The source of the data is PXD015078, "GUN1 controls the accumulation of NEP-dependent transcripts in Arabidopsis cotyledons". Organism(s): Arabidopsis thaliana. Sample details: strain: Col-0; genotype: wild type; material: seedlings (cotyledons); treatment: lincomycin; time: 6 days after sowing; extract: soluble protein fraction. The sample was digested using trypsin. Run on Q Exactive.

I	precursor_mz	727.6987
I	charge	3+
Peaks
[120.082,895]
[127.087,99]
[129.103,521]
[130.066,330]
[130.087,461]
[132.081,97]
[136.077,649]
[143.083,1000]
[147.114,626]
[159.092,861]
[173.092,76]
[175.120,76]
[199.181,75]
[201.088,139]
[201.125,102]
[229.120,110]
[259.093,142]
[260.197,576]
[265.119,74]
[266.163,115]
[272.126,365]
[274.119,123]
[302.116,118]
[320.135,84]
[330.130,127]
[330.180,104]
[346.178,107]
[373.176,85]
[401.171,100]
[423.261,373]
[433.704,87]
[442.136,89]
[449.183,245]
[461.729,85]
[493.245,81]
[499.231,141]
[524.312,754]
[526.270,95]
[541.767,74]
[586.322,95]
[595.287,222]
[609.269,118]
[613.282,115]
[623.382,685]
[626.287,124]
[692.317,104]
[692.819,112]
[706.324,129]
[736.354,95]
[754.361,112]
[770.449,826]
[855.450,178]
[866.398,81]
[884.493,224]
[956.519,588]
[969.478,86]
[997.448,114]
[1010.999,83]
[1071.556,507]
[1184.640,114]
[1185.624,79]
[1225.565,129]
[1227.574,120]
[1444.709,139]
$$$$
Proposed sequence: AAEEAHKEMLDWFVTYIK (confident, 99%)
Chemical formula: C101H149N23O29S
Theoretical neutral mass: 2180.0612 Da
Mass error: +6.0 ppm
Intensity explained: 82%
Bond coverage: 16 of 17
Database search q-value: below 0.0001
Neutral mass: 2180.074 Da
Order taken from the database: none
Fragment ions: y1 at 147.11, y2 at 260.20, y3 at 423.26, y4 at 524.31, y5 at 623.38, y6 at 770.45, y7 at 956.52, y8 at 1071.56, y9 at 1184.64, y11 at 1444.71, y13^2 at 855.45, b2 at 143.08, b3 at 272.13, b4 at 401.17, b6 at 609.27, b8 at 866.40, b8^2 at 433.70, b9 at 997.45, b9^2 at 499.23, b11 at 1225.57, b11^2 at 613.28, b12^2 at 706.32, y1-18 at 129.10, y1-17 at 130.09, y16-18^2 at 1011.00, a4 at 373.18, internal AE-28 at 173.09, internal AE at 201.09, internal VT at 201.13, internal LD at 229.12, internal EE at 259.09, internal TY at 265.12, internal HK at 266.16, internal DW-28 at 274.12, internal DW at 302.12, internal AEE at 330.13, internal DWF at 449.18, immonium F at 120.08, immonium Y at 136.08, immonium W at 159.09